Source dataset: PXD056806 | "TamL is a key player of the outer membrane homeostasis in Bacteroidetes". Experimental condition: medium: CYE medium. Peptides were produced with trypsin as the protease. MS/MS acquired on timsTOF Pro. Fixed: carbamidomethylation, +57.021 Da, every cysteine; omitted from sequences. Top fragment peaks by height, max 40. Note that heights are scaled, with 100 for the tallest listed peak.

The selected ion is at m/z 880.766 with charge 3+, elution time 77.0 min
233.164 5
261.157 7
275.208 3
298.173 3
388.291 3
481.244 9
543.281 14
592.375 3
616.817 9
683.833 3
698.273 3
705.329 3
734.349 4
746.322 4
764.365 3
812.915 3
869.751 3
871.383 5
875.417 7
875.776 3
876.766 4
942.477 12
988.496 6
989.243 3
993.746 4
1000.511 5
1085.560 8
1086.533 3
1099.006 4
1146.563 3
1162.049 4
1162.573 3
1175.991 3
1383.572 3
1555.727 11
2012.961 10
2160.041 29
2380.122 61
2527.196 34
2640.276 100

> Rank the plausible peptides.
LFGYFENFKDFFPNENNELKK (near certain)

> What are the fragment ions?
2640.276: prec | 2380.122: y19 | 2527.196: y20 | 2160.041: y17 | 543.281: y9(2+) | 942.477: y15(2+) | 1555.727: b12 | 2012.961: y16 | 481.244: b4 | 616.817: y10(2+) | 1085.560: y9 | 261.157: b2 | 988.496: y8 | 233.164: a2 | 1162.049: y18(2+) | 1146.563: b9 | 275.208: y2 | 388.291: y3 | 698.273: int. PNENNE

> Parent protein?
Uncharacterized protein (SAMN05444388_11124, A0A1M5T826), residues 198 to 218.

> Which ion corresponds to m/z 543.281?
Ion: y9(2+). m/z: 543.281. Corresponds to the last 9 residues (PNENNELKK), charge 2+.

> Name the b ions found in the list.
b2, b4, b9 and b12.

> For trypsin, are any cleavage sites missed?
It contains 2, located after K9 and K20.